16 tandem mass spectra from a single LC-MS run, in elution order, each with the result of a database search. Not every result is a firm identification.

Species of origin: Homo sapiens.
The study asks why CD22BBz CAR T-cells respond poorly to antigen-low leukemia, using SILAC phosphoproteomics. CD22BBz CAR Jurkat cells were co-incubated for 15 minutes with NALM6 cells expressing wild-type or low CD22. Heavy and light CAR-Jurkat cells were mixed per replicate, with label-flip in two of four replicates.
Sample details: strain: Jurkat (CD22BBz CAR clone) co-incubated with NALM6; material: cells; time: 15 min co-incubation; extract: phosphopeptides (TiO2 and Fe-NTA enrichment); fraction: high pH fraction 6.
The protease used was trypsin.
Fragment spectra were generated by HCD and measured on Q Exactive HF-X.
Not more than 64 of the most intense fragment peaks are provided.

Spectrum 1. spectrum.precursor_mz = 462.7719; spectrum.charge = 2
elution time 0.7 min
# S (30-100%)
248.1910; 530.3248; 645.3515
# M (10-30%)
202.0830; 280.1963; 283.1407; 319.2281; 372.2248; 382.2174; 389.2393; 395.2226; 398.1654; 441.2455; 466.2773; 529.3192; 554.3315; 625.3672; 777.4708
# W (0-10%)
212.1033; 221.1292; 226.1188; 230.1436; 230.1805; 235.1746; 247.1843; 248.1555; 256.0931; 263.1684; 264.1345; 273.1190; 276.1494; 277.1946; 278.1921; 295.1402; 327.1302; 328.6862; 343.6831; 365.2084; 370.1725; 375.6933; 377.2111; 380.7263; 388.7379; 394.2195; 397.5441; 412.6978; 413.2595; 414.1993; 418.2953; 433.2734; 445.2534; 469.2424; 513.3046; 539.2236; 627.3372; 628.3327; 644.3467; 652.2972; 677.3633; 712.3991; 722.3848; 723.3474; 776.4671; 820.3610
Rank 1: FK(+4)DPNAPK(+4)
Confidence in the match: 99%
Peaks accounted for: 530.32 y5 | 645.35 y6 | 248.19 y2 | 389.24 y7 2+ | 280.20 b2 | 395.22 b3 | 398.17 internal-DPNA | 283.14 internal-PNA | 777.47 y7 | 319.23 y3 | 230.18 y2-H2O | 380.73 y7-NH3 2+ | 212.10 internal-PN | 327.13 internal-DPN | 677.36 b6 | 433.27 y4 | 627.34 y6-H2O | 263.17 b2-NH3 | 248.16 internal-K(+4)D | 377.21 b3-H2O

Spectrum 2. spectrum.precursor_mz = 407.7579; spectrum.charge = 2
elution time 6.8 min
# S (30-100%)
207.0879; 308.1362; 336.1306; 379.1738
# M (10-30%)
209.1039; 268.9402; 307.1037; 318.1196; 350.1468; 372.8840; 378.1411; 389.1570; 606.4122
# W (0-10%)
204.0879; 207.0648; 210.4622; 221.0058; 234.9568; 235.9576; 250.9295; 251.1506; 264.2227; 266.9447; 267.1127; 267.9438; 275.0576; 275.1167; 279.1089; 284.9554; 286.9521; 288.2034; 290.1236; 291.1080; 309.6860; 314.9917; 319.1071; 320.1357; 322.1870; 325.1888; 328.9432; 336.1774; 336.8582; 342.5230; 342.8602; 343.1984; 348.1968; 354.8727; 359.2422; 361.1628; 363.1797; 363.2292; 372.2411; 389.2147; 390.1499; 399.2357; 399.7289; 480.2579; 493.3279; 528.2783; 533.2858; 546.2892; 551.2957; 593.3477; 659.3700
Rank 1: AHLGTALK(+4)
Confidence in the match: 65%
Peaks accounted for: 209.10 b2 | 606.41 y6 | 372.24 y7 2+ | 493.33 y5 | 322.19 b3 | 551.30 b6 | 264.22 y2 | 480.26 b5 | 533.29 b6-H2O

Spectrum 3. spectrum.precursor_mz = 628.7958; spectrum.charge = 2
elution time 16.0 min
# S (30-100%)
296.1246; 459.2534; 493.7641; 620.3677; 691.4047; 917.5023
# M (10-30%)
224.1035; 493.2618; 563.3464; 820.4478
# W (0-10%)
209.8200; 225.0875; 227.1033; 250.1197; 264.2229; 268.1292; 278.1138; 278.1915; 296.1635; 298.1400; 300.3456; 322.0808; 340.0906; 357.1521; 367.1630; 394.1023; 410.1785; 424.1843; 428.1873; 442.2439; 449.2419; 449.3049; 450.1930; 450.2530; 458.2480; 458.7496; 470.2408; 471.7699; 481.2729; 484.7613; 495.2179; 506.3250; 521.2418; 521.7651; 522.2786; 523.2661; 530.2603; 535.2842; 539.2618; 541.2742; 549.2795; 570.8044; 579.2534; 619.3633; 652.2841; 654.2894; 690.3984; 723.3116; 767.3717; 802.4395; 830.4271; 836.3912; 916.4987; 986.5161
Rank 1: ATS(ph)PEAGGGGGALK(+4)
Confidence in the match: 98%
Peaks accounted for: 493.76 y12-H3PO4 2+ | 691.40 y9 | 620.37 y8 | 917.50 y11 | 459.25 y11 2+ | 820.45 y10 | 563.35 y7 | 340.09 b3 | 322.08 b3-H2O | 227.10 internal-PE | 802.44 y10-H2O | 986.52 y12-H3PO4 | 506.33 y6 | 264.22 y2 | 298.14 internal-PEA | 449.30 y5 | 450.25 y11-H2O 2+ | 394.10 internal-S(ph)PE

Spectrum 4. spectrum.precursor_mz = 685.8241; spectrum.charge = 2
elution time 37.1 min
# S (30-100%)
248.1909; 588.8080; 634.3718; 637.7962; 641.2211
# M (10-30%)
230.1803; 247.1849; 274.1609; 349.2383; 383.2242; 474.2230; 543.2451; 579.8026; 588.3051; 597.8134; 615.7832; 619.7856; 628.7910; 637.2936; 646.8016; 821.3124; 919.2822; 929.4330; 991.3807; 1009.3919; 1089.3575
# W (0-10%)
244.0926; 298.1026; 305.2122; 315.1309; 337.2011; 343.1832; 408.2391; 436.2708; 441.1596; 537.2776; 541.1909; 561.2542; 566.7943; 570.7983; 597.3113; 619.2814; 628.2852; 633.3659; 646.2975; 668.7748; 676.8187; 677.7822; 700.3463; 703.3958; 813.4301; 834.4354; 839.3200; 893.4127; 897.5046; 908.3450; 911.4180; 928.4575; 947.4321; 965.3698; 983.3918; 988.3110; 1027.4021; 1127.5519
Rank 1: QDAQDLYEAGEK(+4)
Confidence in the match: 90%
Peaks accounted for: 928.46 y8 | 700.35 y6 | 676.82 prec-H2O 2+ | 408.24 y4 | 813.43 y7 | 315.13 b3 | 298.10 b3-NH3 | 244.09 b2 | 1127.55 y10 | 541.19 b5-NH3 | 537.28 y5 | 337.20 y3

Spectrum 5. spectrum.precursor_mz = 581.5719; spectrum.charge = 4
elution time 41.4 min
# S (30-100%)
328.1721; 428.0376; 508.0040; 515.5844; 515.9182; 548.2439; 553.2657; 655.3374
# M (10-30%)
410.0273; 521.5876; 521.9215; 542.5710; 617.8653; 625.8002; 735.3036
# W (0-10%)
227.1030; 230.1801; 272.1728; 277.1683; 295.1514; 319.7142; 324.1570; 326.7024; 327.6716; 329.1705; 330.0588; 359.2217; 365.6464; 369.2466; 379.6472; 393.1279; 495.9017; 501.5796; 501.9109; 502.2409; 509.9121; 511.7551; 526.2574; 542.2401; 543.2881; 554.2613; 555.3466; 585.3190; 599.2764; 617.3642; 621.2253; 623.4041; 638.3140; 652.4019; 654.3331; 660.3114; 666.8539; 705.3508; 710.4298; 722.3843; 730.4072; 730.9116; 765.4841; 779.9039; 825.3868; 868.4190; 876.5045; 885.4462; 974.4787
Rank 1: VPK(+4)PEPIPEPK(+4)EPS(ph)PEK(+4)NSK(+4)
Confidence in the match: 65%
Other candidates: VPK(+4)PEPIPEPK(+4)EPSPEK(+4)NS(ph)K(+4) 5%
The site of the modification is ambiguous.
Peaks accounted for (best match): 617.87 y11-H3PO4 2+ | 730.91 y13-H3PO4 2+ | 326.70 b6 2+ | 666.85 y11 2+ | 779.90 y13 2+ | 765.48 b7 | 876.50 y8-H3PO4 | 555.35 b5 | 652.40 b6 | 974.48 y8 | 710.43 y6

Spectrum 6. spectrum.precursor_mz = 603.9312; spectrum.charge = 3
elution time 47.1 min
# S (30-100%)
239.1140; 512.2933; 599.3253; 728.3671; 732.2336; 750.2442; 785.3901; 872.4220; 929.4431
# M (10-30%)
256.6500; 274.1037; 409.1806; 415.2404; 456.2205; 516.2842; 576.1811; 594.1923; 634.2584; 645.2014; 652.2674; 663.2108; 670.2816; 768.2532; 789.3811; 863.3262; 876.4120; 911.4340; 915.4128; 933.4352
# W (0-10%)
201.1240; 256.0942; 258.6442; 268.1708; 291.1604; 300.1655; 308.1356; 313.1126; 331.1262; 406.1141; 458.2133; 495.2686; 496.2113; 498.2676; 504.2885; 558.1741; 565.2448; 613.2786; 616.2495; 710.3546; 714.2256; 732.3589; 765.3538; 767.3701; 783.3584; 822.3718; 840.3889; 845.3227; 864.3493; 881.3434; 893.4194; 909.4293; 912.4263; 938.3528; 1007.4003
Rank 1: THS(ph)TSSSLGSGESPFSR(+6)
Confidence in the match: 95%
Peaks accounted for: 599.33 y5 | 512.29 y4 | 929.44 y9 | 785.39 y7 | 750.24 b7-H2O | 239.11 b2 | 872.42 y8 | 728.37 y6 | 911.43 y9-H2O | 768.25 b7 | 256.65 y4 2+ | 274.10 internal-SGE | 409.18 b4-H3PO4 | 456.22 y9-H2O 2+ | 594.19 b5 | 415.24 y3 | 663.21 b6-H2O | 576.18 b5-H2O | 863.33 b8-H2O | 670.28 b7-H3PO4 | 495.27 y4-NH3 | 268.17 y2 | 840.39 b9-H3PO4 | 308.14 b3-H3PO4 | 783.36 b8-H3PO4 | 300.17 y5 2+ | 201.12 internal-SL | 881.34 b8 | 256.09 internal-SGE-H2O | 291.16 y5-H2O 2+ | 710.35 y6-H2O | 406.11 b3 | 496.21 b5-H3PO4 | 331.13 internal-GSGE

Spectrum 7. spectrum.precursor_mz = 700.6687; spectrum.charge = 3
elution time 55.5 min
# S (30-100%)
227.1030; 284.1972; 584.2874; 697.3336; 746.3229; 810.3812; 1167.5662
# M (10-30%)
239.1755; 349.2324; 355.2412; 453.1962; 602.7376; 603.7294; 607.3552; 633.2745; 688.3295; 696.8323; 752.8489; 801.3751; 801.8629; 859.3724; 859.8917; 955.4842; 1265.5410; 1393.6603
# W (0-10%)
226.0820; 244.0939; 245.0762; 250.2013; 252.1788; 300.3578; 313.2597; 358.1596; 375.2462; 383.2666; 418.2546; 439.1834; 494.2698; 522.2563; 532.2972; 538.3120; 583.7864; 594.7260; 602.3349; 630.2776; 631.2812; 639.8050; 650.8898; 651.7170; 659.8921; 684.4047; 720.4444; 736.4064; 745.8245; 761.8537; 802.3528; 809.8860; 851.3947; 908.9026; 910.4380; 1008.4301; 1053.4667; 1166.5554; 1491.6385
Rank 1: ALVVPEPEPDSDS(ph)NQER(+6)K(+4)
Confidence in the match: 85%
Other candidates: ALVVPEPEPDS(ph)DSNQER(+6)K(+4) 10%
The site of the modification is ambiguous.
Peaks accounted for (best match): 284.20 b3 | 697.33 y12-H3PO4 2+ | 227.10 internal-PE | 746.32 y12 2+ | 810.38 y14-H3PO4 2+ | 584.29 y10-H3PO4 2+ | 1167.57 y10-H3PO4 | 859.37 y14 2+ | 633.27 y10 2+ | 1265.54 y10 | 1393.66 y12-H3PO4 | 453.20 internal-PEPE | 955.48 y8-H3PO4 | 383.27 b4 | 1053.47 y8 | 761.85 y13-H3PO4 2+ | 1491.64 y12 | 313.26 y2 | 908.90 y15 2+ | 684.40 y5 | 439.18 internal-PEPD

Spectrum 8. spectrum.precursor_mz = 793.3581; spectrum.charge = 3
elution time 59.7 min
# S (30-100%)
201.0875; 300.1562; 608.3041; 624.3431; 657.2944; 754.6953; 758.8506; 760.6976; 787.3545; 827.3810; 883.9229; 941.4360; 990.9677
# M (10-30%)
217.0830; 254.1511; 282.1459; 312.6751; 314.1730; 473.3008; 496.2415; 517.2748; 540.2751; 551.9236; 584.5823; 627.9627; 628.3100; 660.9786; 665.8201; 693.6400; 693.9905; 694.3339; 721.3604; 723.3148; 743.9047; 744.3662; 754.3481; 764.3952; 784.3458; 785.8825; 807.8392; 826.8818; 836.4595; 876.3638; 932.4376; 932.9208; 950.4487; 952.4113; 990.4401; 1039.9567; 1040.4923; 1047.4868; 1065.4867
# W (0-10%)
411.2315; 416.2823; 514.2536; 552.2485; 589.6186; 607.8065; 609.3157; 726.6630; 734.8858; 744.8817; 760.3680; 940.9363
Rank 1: EAVVDLHADDS(ph)R(+6)ISEDETER(+6)
Confidence in the match: 60%
Other candidates: EAVVDLHADDSR(+6)IS(ph)EDETER(+6) 40%
The site of the modification is ambiguous.
Peaks accounted for (best match): 941.44 y16-H3PO4 2+ | 827.38 y14-H3PO4 2+ | 608.30 y10-H3PO4 2+ | 990.97 y17-H3PO4 2+ | 201.09 b2 | 758.85 y13-H3PO4 2+ | 883.92 y15-H3PO4 2+ | 300.16 b3 | 760.70 prec-H3PO4 3+ | 787.35 prec-H2O 3+ | 657.29 y10 2+ | 1040.49 y18-H3PO4 2+ | 807.84 y13 2+ | 540.28 y4 | 876.36 y14 2+ | 990.44 y16 2+ | 754.35 b13 2+ | 932.92 y15 2+ | 1065.49 b10 | 1039.96 y17 2+ | 784.35 y6 | 693.64 y17 3+ | 496.24 b5-H2O | 1047.49 b10-H2O | 282.15 b3-H2O | 665.82 y11-H3PO4 2+ | 217.08 internal-SE | 314.17 internal-VVD | 932.44 b9-H2O | 950.45 b9 | 764.40 b7 | 411.23 y3 | 514.25 b5 | 726.66 y18 3+ | 609.32 b6-H2O

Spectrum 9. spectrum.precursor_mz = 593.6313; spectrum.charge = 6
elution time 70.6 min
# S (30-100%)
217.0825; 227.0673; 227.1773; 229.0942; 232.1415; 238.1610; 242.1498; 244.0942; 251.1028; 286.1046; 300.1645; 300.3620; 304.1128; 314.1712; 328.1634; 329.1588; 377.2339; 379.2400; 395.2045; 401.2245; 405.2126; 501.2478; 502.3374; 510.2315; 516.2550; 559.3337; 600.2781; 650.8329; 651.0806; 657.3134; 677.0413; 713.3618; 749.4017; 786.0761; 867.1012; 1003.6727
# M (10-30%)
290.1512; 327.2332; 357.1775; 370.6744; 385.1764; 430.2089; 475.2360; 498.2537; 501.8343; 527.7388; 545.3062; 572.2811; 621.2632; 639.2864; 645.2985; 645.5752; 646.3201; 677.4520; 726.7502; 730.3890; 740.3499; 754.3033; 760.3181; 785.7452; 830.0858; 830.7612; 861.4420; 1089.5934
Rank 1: GGNVFAALIQDQS(ph)EEEEEEEK(+4)HPPK(+4)PAK(+4)PEK(+4)
Confidence in the match: 60%
Peaks accounted for: 502.34 y9 2+ | 229.09 b3 | 600.28 b7-NH3 | 377.23 y3 | 1003.67 y9 | 328.16 b4 | 713.36 b8-NH3 | 730.39 b8 | 677.45 y6 | 475.24 b5

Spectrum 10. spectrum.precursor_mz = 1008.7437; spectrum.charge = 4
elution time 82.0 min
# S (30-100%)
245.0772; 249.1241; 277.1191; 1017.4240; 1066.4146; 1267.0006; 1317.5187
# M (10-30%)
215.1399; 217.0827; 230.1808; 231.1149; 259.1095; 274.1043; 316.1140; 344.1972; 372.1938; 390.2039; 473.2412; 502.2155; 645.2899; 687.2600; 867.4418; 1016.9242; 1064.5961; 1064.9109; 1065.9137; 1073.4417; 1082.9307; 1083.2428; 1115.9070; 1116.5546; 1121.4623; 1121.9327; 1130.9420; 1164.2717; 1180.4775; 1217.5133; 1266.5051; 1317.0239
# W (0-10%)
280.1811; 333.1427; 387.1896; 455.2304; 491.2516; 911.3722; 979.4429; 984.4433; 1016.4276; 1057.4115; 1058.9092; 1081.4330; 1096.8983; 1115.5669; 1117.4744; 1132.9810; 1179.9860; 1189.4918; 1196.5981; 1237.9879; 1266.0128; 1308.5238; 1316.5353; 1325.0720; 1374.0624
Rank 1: unassigned

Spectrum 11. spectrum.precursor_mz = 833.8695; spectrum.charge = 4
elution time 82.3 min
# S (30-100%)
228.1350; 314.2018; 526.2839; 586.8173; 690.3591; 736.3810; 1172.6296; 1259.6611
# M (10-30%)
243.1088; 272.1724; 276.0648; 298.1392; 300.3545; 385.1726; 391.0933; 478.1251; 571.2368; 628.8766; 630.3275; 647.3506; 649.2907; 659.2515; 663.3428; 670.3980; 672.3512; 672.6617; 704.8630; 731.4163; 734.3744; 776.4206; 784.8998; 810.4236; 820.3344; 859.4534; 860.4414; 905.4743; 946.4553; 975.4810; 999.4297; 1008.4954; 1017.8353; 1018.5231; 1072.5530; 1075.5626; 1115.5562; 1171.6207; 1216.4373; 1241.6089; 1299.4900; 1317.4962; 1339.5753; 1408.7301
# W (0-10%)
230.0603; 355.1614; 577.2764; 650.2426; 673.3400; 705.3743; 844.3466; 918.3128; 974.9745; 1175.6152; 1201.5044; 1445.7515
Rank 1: C(cam)DDSPR(+6)T(ph)PSNTPSAEADWSPGLELHPDYK(+4)
Confidence in the match: 70%
Other candidates: C(cam)DDS(ph)PR(+6)TPSNTPSAEADWSPGLELHPDYK(+4) 25%
The site of the modification is ambiguous.
Peaks accounted for (best match): 1172.63 y10 | 586.82 y10 2+ | 526.28 y4 | 314.20 y2 | 1259.66 y11 | 571.24 internal-PSAEAD | 1008.50 y18 2+ | 647.35 internal-PGLELH | 1299.49 b11-H2O | 276.06 b2 | 391.09 b3 | 820.33 b7-H3PO4 | 663.34 y5 | 1075.56 y9 | 905.47 y7 | 385.17 internal-PSAE | 776.42 y6 | 478.13 b4 | 1317.50 b11 | 672.66 y18 3+ | 659.25 b11 2+ | 630.33 y11 2+ | 1216.44 b10 | 650.24 b11-H2O 2+ | 918.31 b7 | 1445.75 y12

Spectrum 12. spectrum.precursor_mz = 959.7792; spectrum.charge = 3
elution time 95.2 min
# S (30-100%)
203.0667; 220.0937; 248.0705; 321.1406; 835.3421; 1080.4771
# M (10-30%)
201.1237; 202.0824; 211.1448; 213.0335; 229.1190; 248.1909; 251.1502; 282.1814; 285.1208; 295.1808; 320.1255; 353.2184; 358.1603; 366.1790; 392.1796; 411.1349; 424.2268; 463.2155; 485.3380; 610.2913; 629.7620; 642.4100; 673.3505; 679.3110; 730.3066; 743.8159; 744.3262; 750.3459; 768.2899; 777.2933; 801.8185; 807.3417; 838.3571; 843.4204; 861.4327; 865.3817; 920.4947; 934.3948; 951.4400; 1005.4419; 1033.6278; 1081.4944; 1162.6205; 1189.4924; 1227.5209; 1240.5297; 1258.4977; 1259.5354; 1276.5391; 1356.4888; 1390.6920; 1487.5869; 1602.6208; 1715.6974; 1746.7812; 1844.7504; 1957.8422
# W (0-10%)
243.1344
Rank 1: SC(cam)YSSLHPTS(ph)SSIDLELDK(+4)PIAATSN
Confidence in the match: 45%
Other candidates: SC(cam)YSSLHPT(ph)SSSIDLELDK(+4)PIAATSN 25%; SC(cam)YSSLHPTSS(ph)SIDLELDK(+4)PIAATSN 20%; SC(cam)YSSLHPTSSS(ph)IDLELDK(+4)PIAATSN 5%
The site of the modification is ambiguous.
Peaks accounted for (best match): 220.09 y2 | 835.34 b7 | 248.07 b2 | 203.07 y2-NH3 | 321.14 y3 | 1602.62 b14 | 673.35 y7 | 353.22 internal-PIAA | 1356.49 b12-H2O | 282.18 internal-PIA | 251.15 internal-LH | 807.34 a7 | 1487.59 b13 | 202.08 y2-H2O | 801.82 b14 2+ | 1844.75 b16 | 201.12 internal-SL | 1162.62 y11 | 1957.84 b17 | 211.14 internal-PI | 920.49 y9 | 358.16 internal-DLE | 229.12 internal-ID | 463.22 y5 | 1715.70 b15 | 1746.78 b16-H3PO4 | 392.18 y4 | 411.13 b3 | 1189.49 b11-H3PO4 | 1276.54 b12-H3PO4 | 243.13 internal-LE

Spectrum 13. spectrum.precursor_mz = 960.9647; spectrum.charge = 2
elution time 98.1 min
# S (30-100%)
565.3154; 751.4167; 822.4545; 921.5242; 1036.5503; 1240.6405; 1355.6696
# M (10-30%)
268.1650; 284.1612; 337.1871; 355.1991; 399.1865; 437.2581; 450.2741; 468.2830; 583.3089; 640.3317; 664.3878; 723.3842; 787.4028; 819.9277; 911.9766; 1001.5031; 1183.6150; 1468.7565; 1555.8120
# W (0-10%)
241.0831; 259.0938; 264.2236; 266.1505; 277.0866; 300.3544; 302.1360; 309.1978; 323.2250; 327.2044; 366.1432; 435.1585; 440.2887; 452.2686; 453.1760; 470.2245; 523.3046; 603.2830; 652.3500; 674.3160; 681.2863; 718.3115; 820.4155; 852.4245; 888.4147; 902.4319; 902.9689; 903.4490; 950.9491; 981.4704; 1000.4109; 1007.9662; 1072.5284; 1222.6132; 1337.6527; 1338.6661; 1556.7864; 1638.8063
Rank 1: IAT(ph)SLDGFDVASVQQQR(+6)
Confidence in the match: 65%
Other candidates: IATS(ph)LDGFDVASVQQQR(+6) 30%
The site of the modification is ambiguous.
Peaks accounted for (best match): 1355.67 y12 | 1036.55 y9 | 822.45 y7 | 1240.64 y11 | 751.42 y6 | 921.52 y8 | 565.32 y4 | 1183.62 y10 | 911.98 prec-H3PO4 2+ | 664.39 y5 | 468.28 b5-H3PO4 | 583.31 b6-H3PO4 | 1468.76 y13 | 437.26 y3 | 355.20 b4-H3PO4 | 787.40 b8-H3PO4 | 268.17 b3-H3PO4 | 1001.50 b10-H3PO4 | 640.33 b7-H3PO4 | 309.20 y2 | 902.43 b9-H3PO4 | 1072.53 b11-H3PO4 | 366.14 b3 | 681.29 b6 | 1338.67 y12-H2O isotope | 1337.65 y12-H2O | 1000.41 b9 | 453.18 b4

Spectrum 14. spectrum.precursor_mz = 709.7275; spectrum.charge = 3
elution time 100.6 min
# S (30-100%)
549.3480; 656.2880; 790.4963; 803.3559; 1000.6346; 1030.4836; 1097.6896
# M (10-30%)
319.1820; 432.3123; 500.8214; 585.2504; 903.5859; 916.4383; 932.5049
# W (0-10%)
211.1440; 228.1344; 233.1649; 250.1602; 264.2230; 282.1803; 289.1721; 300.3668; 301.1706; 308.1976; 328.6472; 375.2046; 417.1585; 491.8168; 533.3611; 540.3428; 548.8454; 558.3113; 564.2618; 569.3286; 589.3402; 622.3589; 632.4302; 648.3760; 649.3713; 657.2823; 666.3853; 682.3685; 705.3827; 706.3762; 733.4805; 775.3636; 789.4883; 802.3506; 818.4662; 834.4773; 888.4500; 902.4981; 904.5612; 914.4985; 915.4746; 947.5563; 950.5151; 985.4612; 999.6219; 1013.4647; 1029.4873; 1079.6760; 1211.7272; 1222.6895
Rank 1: R(+6)SS(ph)PAAFINPPIGTVTPALK(+4)
Confidence in the match: 90%
Other candidates: R(+6)S(ph)SPAAFINPPIGTVTPALK(+4) 5%
The site of the modification is ambiguous.
Peaks accounted for (best match): 549.35 y11 2+ | 1030.48 b9 | 803.36 b7 | 1000.63 y10 | 656.29 b6 | 790.50 y8 | 1097.69 y11 | 916.44 b8 | 932.50 b9-H3PO4 | 432.31 y4 | 319.18 b3-H3PO4 | 500.82 y10 2+ | 903.59 y9 | 585.25 b5 | 705.38 b7-H3PO4 | 417.16 b3 | 533.36 y5 | 888.45 b17-NH3 2+ | 818.47 b8-H3PO4 | 250.16 b2 | 775.36 a7 | 228.13 internal-IN | 264.22 y2 | 308.20 internal-PPI | 632.43 y6 | 540.34 y11-H2O 2+ | 733.48 y7 | 1211.73 y12 | 375.20 internal-FIN | 328.65 b6 2+ | 558.31 b6-H3PO4 | 491.82 y10-H2O 2+ | 282.18 internal-PAL | 211.14 internal-PI | 569.33 internal-PIGTVT | 1013.46 b9-NH3 | 1079.68 y11-H2O

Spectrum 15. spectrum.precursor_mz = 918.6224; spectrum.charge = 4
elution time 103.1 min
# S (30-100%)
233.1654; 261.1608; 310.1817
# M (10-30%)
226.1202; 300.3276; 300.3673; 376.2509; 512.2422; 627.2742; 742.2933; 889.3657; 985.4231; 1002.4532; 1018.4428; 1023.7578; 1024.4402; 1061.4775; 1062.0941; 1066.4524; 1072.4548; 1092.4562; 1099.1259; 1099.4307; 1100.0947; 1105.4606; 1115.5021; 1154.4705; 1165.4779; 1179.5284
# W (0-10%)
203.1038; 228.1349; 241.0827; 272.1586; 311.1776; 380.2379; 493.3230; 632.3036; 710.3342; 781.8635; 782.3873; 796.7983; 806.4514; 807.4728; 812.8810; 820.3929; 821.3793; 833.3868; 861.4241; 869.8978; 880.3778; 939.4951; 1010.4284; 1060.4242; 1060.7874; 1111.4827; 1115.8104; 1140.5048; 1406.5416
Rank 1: LFEDDDS(ph)NEK(+4)LFDEEEDSS(ph)EK(+4)LFDDSDER(+6)
Confidence in the match: 50%
Other candidates: LFEDDDS(ph)NEK(+4)LFDEEEDS(ph)SEK(+4)LFDDSDER(+6) 40%
The site of the modification is ambiguous.
Peaks accounted for (best match): 233.17 a2 | 310.18 y2 | 261.16 b2 | 889.37 y7 | 1002.45 y8 | 985.42 y8-NH3 | 512.24 y4 | 627.27 y5 | 742.29 y6 | 1179.53 b10-H3PO4 | 1072.45 b18-H3PO4 2+ | 1092.46 y18-H3PO4 2+ | 710.33 y12-H3PO4 2+ | 632.30 y10 2+

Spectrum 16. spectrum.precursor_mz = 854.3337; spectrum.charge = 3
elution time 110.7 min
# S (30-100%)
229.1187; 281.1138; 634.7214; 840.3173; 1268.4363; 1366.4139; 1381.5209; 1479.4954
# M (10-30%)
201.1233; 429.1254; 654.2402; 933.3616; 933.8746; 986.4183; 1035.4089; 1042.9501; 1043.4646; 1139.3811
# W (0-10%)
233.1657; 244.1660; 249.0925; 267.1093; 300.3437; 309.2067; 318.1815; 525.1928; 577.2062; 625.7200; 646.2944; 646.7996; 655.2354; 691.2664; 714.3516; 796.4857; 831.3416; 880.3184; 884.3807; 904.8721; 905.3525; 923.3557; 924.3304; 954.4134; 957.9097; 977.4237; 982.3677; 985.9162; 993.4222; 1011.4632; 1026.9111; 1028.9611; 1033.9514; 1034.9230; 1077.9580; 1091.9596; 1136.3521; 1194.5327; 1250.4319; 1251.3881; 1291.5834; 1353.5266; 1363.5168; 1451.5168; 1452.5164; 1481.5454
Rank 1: VEAK(+4)K(+4)EES(ph)EES(ph)DDDM(ox)GFGLFD
Confidence in the match: 90%
Peaks accounted for: 281.11 y2 | 229.12 b2 | 1035.41 b18-H3PO4 2+ | 201.12 a2 | 933.36 b16-H3PO4 2+ | 904.87 b15-H3PO4 2+ | 982.37 b16 2+ | 1091.96 b19-H3PO4 2+ | 831.34 b14-H3PO4 2+ | 318.18 internal-FGL | 880.32 b14 2+ | 1250.43 y11-CH4SO